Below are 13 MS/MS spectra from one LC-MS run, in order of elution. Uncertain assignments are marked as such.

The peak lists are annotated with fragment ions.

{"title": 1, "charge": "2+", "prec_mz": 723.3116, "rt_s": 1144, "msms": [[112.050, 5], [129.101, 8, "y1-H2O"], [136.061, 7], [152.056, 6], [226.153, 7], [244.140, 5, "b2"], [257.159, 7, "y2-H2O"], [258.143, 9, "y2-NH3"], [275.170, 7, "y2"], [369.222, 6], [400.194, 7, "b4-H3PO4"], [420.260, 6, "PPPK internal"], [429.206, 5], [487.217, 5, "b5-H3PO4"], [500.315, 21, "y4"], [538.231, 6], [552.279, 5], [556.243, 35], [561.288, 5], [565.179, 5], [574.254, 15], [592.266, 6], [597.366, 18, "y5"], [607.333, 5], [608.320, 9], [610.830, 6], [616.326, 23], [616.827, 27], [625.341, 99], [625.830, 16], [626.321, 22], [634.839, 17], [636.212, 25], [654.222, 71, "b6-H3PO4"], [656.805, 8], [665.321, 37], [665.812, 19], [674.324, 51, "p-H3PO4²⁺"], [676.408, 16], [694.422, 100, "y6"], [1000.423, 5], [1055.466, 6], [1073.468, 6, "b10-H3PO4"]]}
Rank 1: SRSS[+79.9663]SS[+79.9663]PPPKQK (confidence 35%); SRS[+79.9663]SSS[+79.9663]PPPKQK (confidence 35%); SRSSS[+79.9663]S[+79.9663]PPPKQK (confidence 20%); S[+79.9663]RSSSS[+79.9663]PPPKQK (confidence 5%)
Measured neutral mass: 1444.609 Da

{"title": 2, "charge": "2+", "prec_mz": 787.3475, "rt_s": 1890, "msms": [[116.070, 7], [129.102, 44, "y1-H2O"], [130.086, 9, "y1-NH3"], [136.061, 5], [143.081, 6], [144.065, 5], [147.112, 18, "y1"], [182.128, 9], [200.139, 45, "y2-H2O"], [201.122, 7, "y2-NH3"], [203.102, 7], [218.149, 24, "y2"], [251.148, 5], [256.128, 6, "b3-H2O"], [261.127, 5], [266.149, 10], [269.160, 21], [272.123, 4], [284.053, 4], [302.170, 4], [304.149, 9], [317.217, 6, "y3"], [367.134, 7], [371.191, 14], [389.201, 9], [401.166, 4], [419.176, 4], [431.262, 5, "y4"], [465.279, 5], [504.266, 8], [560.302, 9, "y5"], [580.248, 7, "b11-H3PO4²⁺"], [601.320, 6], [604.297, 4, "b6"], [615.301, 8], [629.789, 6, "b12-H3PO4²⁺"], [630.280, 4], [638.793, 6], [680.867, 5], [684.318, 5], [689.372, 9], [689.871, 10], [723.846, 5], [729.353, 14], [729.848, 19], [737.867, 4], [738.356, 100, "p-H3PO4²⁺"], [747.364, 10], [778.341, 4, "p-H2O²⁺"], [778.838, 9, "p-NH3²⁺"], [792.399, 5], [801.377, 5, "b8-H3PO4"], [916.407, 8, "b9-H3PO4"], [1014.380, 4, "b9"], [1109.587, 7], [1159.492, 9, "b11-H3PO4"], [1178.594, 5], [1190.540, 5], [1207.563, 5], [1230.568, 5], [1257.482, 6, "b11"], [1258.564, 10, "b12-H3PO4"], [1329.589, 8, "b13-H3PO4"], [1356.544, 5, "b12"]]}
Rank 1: SSVSSRQS[+79.9663]DENVAK (confidence 30%); SSVS[+79.9663]SRQSDENVAK (confidence 15%); SS[+79.9663]VSSRQSDENVAK (confidence 15%); SSVSS[+79.9663]RQSDENVAK (confidence 15%)
Measured neutral mass: 1572.680 Da

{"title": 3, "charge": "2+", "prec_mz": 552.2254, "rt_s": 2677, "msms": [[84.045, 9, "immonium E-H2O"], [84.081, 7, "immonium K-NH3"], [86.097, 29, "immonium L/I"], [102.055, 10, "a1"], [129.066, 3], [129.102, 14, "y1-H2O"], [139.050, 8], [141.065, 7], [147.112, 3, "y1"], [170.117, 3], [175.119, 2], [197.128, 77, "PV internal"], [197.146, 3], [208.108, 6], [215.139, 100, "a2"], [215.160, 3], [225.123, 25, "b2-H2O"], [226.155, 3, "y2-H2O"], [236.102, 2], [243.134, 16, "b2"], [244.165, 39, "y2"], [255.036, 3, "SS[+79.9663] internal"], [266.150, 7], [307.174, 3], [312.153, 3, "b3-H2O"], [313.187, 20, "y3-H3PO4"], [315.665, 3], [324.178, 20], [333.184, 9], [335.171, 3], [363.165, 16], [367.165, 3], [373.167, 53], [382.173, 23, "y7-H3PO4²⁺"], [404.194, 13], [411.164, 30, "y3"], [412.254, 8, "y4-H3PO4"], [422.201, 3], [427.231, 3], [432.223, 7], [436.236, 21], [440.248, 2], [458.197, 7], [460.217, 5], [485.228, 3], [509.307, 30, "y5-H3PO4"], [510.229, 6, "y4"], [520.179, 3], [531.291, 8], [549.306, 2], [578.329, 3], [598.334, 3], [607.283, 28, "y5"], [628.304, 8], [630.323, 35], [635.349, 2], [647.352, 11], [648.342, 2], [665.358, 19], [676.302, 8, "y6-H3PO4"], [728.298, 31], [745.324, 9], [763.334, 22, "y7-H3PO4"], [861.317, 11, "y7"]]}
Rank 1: ELSS[+79.9663]PVS[+79.9663]PK (confidence 90%); ELS[+79.9663]SPVS[+79.9663]PK (confidence 10%)
Modifications: phosphorylation on S4 and phosphorylation on S7 | Elemental formula: C41H72N10O21P2 | Precursor error: +1.2 ppm | Measured neutral mass: 1102.436 Da

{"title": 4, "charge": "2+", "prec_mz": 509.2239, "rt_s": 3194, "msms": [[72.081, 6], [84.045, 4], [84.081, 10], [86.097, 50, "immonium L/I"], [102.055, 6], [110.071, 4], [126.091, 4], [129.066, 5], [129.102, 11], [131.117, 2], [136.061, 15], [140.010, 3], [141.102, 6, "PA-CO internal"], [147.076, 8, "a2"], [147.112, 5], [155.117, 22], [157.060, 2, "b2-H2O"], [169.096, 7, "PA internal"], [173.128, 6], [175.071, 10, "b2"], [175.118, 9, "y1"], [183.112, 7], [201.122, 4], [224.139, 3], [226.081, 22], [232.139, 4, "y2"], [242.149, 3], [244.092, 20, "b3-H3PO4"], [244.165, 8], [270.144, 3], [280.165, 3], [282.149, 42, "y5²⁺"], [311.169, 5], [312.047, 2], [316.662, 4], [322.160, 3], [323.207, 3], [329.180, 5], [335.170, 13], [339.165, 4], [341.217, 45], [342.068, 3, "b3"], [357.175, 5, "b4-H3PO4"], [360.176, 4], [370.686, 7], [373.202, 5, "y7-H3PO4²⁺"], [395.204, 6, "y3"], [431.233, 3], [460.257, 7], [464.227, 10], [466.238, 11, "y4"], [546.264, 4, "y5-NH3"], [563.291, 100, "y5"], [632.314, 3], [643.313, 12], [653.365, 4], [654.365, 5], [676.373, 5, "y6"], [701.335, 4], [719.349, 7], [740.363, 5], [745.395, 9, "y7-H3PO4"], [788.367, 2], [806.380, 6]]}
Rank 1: SSS[+79.9663]LPAYGR (confidence 98%)
Modifications: phosphorylation on S3 | Elemental formula: C40H65N12O17P | Precursor error: +0.4 ppm | Measured neutral mass: 1016.433 Da

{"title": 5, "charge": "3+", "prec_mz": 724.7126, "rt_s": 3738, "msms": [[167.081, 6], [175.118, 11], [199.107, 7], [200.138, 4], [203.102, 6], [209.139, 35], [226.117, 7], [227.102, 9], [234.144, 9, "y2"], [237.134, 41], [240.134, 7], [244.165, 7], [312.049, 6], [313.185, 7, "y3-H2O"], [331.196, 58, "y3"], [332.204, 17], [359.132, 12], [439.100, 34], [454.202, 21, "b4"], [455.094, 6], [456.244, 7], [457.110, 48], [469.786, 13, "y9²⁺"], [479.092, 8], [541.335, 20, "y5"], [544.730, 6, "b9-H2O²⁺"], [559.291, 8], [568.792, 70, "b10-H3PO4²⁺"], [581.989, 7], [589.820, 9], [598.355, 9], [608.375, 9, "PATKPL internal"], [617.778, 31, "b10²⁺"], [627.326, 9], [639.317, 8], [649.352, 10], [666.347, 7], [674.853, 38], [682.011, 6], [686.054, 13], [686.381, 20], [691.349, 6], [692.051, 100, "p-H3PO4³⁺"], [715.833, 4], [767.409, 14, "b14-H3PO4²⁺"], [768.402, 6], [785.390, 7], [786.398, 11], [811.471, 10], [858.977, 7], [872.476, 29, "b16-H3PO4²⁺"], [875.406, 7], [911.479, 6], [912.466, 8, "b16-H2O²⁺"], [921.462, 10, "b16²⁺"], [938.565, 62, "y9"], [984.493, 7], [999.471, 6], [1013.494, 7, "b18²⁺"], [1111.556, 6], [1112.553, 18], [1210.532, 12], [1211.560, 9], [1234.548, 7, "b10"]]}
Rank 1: [-17.0265]-QRADSRES[+79.9663]LKPATKPLPSK (confidence 45%); [-17.0265]-QRADS[+79.9663]RESLKPATKPLPSK (confidence 40%)
Measured neutral mass: 2171.116 Da

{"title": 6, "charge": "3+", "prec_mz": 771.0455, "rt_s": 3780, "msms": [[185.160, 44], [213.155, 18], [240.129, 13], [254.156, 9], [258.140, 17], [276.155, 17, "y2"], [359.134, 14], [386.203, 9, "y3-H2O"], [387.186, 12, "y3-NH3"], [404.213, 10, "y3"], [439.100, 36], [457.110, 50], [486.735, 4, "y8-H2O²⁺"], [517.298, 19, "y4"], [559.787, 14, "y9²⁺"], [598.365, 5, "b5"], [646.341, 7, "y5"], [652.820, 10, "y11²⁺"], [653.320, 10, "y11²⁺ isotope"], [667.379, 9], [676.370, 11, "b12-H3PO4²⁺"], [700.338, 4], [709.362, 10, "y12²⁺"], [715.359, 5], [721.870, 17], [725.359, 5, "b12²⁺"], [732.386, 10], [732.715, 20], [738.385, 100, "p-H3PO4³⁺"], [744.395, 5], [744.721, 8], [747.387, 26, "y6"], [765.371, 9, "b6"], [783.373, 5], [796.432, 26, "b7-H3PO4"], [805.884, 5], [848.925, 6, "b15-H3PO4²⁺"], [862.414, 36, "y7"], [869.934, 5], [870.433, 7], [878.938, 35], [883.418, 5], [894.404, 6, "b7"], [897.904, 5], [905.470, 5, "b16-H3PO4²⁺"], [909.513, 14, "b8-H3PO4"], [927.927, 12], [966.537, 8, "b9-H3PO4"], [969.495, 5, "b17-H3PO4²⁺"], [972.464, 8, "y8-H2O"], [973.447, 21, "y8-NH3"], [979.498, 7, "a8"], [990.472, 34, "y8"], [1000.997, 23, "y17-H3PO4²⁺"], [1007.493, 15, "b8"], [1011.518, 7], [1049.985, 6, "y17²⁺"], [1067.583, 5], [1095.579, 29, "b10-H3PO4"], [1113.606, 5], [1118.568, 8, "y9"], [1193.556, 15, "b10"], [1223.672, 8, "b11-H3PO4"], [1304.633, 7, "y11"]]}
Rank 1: VITQRS[+79.9663]EIGEKQDTELQEK (confidence 95%)
Modifications: phosphorylation on S6 | Elemental formula: C93H160N27O39P | Precursor error: +1.8 ppm | From protein: Centrosomal protein of 170 kDa (CEP170, H9G2K0) | Measured neutral mass: 2310.115 Da

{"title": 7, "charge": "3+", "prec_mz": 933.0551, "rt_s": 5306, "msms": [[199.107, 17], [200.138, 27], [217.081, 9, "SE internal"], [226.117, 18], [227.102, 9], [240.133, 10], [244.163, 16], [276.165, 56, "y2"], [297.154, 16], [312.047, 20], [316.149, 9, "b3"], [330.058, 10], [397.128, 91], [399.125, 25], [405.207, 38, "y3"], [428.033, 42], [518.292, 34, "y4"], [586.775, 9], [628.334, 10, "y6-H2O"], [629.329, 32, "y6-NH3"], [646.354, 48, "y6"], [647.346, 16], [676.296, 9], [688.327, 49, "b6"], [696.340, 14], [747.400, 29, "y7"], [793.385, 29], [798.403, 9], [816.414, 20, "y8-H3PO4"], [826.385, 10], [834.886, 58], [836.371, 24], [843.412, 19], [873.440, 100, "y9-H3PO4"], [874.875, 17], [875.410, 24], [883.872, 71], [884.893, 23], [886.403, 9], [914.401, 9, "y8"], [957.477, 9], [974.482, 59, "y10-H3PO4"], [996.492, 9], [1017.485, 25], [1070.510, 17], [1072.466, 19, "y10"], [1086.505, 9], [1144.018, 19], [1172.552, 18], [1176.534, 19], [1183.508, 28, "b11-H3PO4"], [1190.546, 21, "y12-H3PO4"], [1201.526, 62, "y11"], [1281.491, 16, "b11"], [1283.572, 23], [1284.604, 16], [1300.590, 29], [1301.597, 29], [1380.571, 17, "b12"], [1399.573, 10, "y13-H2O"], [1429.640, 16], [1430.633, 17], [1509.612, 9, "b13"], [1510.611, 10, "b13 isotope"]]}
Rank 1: SDISERPS[+79.9663]VDDVESETGS[+79.9663]TGALETR (confidence 70%); SDISERPSVDDVES[+79.9663]ETGS[+79.9663]TGALETR (confidence 15%); SDISERPSVDDVESET[+79.9663]GS[+79.9663]TGALETR (confidence 5%); SDIS[+79.9663]ERPSVDDVESETGS[+79.9663]TGALETR (confidence 5%)
Measured neutral mass: 2796.143 Da

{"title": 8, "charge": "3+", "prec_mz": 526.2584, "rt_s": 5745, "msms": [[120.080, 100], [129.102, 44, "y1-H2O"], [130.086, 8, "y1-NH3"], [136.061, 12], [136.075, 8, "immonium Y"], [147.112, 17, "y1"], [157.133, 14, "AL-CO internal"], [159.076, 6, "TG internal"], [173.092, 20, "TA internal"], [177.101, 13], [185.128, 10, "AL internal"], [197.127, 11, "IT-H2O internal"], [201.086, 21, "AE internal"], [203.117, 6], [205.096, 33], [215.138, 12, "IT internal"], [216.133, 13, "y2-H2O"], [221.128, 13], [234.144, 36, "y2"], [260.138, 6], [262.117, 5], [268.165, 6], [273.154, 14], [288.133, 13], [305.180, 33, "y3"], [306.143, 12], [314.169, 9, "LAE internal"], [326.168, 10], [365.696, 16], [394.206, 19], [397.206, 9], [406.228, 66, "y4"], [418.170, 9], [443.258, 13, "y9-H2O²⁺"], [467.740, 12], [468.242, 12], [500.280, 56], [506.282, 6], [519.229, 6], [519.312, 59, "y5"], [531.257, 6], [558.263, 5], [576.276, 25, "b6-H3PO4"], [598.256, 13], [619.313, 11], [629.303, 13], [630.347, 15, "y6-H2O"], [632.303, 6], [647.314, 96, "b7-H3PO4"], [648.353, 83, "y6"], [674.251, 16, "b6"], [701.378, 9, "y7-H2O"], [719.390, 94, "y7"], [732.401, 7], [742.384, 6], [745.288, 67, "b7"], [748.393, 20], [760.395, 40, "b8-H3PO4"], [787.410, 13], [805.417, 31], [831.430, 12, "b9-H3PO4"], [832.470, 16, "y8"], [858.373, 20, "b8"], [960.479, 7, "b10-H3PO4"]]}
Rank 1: KTGS[+79.9663]YGALAEITASK (confidence 70%); KT[+79.9663]GSYGALAEITASK (confidence 30%)
Measured neutral mass: 1575.753 Da

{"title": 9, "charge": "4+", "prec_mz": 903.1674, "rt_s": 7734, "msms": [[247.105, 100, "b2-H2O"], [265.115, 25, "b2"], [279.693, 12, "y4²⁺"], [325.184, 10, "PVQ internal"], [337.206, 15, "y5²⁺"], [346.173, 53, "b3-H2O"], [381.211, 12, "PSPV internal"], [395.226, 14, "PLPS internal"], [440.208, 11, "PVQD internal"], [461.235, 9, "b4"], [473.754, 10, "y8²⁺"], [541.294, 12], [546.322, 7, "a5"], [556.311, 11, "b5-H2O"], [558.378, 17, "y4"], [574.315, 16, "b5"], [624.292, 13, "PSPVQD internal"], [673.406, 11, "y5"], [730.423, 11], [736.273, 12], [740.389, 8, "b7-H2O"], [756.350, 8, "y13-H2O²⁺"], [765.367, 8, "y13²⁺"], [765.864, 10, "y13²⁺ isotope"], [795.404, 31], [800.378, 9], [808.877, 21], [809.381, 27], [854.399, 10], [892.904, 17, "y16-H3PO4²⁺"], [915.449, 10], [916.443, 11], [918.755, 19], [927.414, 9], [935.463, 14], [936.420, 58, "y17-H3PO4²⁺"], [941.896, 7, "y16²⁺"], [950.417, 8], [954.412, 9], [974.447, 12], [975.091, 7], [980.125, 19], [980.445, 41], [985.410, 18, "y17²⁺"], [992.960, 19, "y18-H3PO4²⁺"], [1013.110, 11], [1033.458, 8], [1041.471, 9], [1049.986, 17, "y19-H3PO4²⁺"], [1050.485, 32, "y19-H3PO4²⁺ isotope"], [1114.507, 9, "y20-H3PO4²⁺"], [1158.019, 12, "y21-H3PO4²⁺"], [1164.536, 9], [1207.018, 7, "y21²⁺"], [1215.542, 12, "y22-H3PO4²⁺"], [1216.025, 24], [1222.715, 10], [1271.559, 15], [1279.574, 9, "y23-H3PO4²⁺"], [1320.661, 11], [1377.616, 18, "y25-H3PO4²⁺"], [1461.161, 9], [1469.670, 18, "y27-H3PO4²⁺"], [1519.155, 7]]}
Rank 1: YTVPLPSPVQDSENLSGES[+79.9663]GSFYEGTDDKVRR (confidence 80%); YTVPLPSPVQDSENLSGESGS[+79.9663]FYEGTDDKVRR (confidence 15%)
Measured neutral mass: 3608.640 Da

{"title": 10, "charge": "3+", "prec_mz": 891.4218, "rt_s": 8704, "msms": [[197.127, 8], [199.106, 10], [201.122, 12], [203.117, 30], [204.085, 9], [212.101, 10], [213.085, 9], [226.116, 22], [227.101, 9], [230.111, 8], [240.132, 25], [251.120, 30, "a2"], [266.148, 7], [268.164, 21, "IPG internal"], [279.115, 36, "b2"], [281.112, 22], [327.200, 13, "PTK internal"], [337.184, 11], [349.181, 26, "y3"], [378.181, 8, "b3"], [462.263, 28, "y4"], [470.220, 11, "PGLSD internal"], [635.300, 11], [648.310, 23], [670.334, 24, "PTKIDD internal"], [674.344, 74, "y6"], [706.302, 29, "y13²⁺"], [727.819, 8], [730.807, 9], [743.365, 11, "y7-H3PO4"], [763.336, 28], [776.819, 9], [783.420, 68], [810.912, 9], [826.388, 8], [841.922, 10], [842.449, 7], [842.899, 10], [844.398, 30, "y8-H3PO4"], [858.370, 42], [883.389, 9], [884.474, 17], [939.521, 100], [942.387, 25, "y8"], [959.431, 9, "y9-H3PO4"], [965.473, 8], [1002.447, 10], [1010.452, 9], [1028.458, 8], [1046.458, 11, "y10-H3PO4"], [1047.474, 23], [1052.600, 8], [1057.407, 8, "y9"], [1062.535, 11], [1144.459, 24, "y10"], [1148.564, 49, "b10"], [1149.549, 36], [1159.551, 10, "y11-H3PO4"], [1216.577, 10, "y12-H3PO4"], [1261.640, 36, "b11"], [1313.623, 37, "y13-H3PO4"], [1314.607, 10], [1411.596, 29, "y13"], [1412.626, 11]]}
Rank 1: FMVTPTKIDDIPGLSDTS[+79.9663]PDLSSR (confidence 95%)
Modifications: phosphorylation on S18 | Elemental formula: C112H183N28O43PS | Precursor error: -0.6 ppm | Measured neutral mass: 2671.244 Da

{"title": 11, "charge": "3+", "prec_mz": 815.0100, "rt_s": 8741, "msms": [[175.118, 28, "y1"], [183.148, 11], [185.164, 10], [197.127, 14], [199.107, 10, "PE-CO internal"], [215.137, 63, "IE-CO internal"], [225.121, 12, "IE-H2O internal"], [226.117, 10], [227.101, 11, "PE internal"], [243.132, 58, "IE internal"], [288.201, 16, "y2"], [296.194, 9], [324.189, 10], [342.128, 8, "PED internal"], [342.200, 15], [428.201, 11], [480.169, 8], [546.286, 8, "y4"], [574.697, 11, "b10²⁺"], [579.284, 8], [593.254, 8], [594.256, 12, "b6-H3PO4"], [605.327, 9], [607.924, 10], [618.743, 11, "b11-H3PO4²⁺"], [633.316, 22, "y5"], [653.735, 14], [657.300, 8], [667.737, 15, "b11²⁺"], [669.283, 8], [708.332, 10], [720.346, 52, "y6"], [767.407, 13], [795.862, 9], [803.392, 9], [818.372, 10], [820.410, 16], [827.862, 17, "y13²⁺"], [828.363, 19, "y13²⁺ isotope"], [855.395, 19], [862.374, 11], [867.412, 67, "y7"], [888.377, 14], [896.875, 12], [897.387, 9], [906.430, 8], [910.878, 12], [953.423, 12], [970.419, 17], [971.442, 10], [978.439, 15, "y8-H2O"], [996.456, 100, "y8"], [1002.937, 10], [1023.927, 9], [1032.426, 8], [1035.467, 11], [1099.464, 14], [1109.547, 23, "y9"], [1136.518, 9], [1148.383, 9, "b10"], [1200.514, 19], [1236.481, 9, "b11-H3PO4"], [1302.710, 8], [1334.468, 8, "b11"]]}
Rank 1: SDKGHS[+79.9663]PEDDWIEFSSEEIR (confidence 80%); S[+79.9663]DKGHSPEDDWIEFSSEEIR (confidence 15%)
Measured neutral mass: 2442.008 Da

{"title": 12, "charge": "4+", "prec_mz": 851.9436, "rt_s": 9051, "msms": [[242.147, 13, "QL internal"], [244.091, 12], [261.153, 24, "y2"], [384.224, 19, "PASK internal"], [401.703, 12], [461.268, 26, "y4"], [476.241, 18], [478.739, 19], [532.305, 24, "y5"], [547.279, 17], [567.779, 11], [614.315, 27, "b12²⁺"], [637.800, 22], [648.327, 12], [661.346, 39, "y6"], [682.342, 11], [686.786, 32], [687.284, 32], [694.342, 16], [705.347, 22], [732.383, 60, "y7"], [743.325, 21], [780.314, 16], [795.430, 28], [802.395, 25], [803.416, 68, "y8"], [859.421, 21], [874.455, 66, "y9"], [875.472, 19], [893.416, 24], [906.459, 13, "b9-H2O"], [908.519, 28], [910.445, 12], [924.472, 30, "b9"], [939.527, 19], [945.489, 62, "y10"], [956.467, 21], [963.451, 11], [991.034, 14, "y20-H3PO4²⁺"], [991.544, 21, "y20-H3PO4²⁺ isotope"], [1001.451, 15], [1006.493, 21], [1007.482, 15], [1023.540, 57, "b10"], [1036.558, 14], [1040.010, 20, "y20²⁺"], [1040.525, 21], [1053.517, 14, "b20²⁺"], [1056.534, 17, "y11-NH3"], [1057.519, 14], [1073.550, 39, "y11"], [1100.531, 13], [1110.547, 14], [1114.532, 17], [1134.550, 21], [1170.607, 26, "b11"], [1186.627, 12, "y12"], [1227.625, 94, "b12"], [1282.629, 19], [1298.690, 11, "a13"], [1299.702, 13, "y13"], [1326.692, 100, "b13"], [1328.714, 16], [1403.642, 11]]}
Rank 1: ILSDVTHSAVFGVPASKS[+79.9663]TQLLQAAAAEASLNK (confidence 45%); ILSDVTHSAVFGVPAS[+79.9663]KSTQLLQAAAAEASLNK (confidence 45%); ILSDVTHSAVFGVPASKST[+79.9663]QLLQAAAAEASLNK (confidence 10%)
Measured neutral mass: 3403.745 Da

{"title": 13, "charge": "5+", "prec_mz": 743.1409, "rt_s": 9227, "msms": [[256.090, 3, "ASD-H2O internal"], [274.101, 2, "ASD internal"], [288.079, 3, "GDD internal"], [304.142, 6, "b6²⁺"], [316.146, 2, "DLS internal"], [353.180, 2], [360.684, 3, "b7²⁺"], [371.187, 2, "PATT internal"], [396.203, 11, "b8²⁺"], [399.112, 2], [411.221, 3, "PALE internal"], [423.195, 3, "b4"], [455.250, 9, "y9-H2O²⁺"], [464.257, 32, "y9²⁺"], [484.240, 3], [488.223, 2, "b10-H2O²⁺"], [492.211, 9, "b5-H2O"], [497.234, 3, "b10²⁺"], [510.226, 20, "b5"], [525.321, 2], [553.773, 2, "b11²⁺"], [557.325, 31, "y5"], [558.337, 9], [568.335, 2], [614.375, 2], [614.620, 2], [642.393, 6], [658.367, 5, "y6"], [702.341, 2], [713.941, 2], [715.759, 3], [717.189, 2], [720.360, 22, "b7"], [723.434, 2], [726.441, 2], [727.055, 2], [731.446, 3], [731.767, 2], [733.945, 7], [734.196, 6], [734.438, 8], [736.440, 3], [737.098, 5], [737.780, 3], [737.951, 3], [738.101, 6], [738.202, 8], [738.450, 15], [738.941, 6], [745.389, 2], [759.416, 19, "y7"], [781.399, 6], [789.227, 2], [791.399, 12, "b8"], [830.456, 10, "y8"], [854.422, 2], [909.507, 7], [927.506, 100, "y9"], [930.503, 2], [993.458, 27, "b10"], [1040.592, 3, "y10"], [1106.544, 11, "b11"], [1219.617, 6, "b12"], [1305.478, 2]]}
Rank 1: GHDLSPLASDILTNTS[+79.9663]GSMDEGDDYLPATTPALEK (confidence 30%); GHDLSPLASDILTNTSGS[+79.9663]MDEGDDYLPATTPALEK (confidence 25%); GHDLSPLASDILTNT[+79.9663]SGSMDEGDDYLPATTPALEK (confidence 15%); GHDLSPLASDILT[+79.9663]NTSGSMDEGDDYLPATTPALEK (confidence 10%)
Measured neutral mass: 3710.668 Da

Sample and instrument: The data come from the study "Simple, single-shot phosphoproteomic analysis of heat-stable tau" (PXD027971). Organisms in this study: Macaca mulatta and Rattus norvegicus. Sample details: material: dorsolateral prefrontal cortex; time: 25.3 years of age; age group: aged; extract: heat-stable fraction, TiO2 phosphopeptide enrichment. Proteolysis: trypsin. Instrument for these spectra: Q Exactive.